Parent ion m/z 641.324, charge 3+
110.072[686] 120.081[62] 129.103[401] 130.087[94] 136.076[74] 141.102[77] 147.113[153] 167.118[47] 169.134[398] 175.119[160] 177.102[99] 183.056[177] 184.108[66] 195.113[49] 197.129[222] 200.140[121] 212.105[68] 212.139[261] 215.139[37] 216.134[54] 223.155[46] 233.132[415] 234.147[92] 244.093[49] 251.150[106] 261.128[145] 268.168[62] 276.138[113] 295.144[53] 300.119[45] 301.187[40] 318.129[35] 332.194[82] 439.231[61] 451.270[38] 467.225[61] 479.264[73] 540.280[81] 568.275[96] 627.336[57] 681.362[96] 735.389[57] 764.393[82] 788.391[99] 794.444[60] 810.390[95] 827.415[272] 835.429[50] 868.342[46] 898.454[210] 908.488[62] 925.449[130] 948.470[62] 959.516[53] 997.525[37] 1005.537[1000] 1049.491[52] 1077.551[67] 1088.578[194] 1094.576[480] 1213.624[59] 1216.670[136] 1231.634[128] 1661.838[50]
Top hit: M[+15.9949]LTSELHPVAPNHFGQK (99%)
Modified residues: oxidation on M1 | Elemental formula: C85H132N24O25S | Monoisotopic mass: 1920.9516 Da | Cleavages seen: 9 of 16 | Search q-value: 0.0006 | Residues whose order the peaks leave open: M1-L2, T3-L6, P11-H13, G15-Q16
Identified fragments: y1 147.113; y3 332.194; y4 479.264; y7 827.415; y8 898.454; y9 997.525; y10 1094.576; y11 1231.634; y15 1661.838; b2 261.128; b8 925.449; y1-H2O 129.103; y1-NH3 130.087; b2-CH4SO 197.129; b6-CH4SO 627.336; b7-CH4SO 764.393; b7-H2O 810.390; b10-H2O 1077.551; a2 233.132; int(PVA) 268.168; int(TSE-H2O) 300.119; int(TSE) 318.129; int(SELH) 467.225; immonium H 110.072; immonium F 120.081

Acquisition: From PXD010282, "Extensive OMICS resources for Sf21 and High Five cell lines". Species in the dataset: Spodoptera frugiperda and Trichoplusia ni. Experimental condition: strain: Sf21; material: cells; extract: tryptic peptides, high pH reversed-phase prefractionated; method: MaxQuant Andromeda peak list, HCD FTMS. Digestion of the proteins employed trypsin. The software merged each recognised isotope cluster into one peak at charge 1.